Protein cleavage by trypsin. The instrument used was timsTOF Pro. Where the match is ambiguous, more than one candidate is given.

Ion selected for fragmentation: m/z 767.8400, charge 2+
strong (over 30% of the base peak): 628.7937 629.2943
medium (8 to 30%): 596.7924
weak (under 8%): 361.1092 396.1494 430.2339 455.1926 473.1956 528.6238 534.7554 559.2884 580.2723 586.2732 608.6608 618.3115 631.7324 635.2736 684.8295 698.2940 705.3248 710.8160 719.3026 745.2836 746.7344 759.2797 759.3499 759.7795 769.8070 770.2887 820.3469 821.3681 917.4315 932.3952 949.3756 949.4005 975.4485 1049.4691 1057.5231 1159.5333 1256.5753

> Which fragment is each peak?
- 430.2339: y4
- 705.3248: y7
- 820.3469: y8
- 949.4005: y9
- 1159.5333: y11
- 580.2723: y11++
- 1256.5753: y12
- 628.7937: y12++
- 473.1956: b4
- 586.2732: b5
- 596.7924: y12-CH4SO++
- 455.1926: b4-H2O
- 629.2943: y12++ isotope

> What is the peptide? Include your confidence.
YDPPLEDGAM[Oxidation]PSAR (0.99)

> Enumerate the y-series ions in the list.
y4, y7, y8, y9, y11 and y12.

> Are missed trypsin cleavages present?
None.

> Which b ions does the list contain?
b4 and b5.